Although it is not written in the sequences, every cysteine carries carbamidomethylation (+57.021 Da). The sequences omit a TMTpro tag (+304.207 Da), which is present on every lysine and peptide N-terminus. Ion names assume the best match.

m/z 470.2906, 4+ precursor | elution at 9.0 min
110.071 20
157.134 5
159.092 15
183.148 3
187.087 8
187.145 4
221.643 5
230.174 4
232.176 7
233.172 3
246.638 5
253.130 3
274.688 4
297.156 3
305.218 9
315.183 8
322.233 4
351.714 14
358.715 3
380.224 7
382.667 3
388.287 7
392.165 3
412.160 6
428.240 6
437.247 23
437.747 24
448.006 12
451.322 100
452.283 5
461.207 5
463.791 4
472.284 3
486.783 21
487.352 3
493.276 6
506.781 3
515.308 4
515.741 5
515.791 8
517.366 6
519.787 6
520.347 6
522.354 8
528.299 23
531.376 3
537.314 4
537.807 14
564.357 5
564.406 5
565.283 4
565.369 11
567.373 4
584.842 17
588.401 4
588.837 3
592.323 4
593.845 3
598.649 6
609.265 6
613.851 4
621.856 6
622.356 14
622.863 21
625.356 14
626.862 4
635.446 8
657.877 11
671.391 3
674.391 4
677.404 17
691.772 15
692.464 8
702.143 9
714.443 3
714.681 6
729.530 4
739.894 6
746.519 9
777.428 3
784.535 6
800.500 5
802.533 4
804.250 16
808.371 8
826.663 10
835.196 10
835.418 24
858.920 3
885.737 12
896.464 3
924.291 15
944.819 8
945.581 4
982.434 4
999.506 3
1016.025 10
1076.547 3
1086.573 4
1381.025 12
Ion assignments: 451.322 y(1) | 437.747 b(5)^2 M+1 | 437.247 b(5)^2 | 528.299 b(7)-H2O^2 | 486.783 b(6)^2 | 110.071 imm(H) | 584.842 b(8)-H2O^2 | 351.714 b(3)^2 | 622.356 b(9)^2 | 657.877 b(10)^2 | 565.369 b(2) | 635.446 y(3) | 692.464 y(4) | 380.224 b(4)^2 | 428.240 b(5)-H2O^2 | 452.283 b(1) | 564.406 y(2) | 537.314 b(7)^2 | 613.851 b(9)-NH3^2 | 593.845 b(8)^2
Call: FLHGNVTLGALK (confident)
Molecular formula: C75[13C]14H146N18[15N]4O21
Monoisotopic mass: 1877.1384 Da
Error: -2.7 ppm
Explained intensity: 38%
Cleavages seen: 11 of 11
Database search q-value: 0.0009
Neutral mass: 1877.133 Da
Order not fixed by the main ion series: none

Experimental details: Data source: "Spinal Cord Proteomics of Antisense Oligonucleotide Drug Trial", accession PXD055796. Sample source (organism): Homo sapiens. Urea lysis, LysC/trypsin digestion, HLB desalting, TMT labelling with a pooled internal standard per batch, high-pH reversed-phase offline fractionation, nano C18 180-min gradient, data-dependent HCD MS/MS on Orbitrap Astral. Conditions of this sample: run type: fraction series; material: spinal cord tissue; extract: high-pH reversed-phase peptide fraction; fraction: 43. Proteins were cut into peptides with trypsin. Spectra were acquired by HCD fragmentation; the instrument was Orbitrap Astral.